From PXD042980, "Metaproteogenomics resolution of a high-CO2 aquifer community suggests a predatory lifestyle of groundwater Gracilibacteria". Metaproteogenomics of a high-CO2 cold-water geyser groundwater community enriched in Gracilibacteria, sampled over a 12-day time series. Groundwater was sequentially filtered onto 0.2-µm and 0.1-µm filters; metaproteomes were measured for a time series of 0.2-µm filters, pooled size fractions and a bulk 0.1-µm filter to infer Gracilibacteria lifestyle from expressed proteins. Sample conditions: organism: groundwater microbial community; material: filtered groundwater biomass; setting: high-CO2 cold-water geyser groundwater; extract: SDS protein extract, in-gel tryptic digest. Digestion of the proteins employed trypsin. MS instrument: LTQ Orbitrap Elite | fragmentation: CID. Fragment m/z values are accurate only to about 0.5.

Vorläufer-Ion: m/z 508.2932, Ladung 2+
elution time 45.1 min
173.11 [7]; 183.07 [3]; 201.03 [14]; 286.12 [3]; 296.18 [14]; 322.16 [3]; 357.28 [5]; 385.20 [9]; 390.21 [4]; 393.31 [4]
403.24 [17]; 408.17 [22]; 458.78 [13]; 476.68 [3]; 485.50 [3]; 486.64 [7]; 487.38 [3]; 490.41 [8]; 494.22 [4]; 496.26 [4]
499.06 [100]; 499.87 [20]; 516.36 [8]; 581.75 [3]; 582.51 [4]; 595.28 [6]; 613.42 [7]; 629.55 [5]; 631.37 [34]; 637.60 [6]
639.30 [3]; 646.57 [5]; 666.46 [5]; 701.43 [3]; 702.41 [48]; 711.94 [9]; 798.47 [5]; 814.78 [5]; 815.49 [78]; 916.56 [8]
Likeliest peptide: VTLADLGQAK, probability 0.99
Modifications: none
Elemental formula: C44H78N12O15
Calculated monoisotopic mass: 1014.5710 Da
Share of listed intensity explained: 75%
Bond coverage: 6 of 9
Observed mass: 1014.572 Da
Stretches of unproven order: G7-K10
Fragment matches:
mz,ion
173.11,a2
183.07,b2-18
201.03,b2
296.18,b3-18
357.28,a4
385.20,b4
403.24,y4
408.17,y8(2+)
458.78,y9(2+)
499.06,precursor-18(2+)
516.36,y5
595.28,b6-18
631.37,y6
702.41,y7
815.49,y8
916.56,y9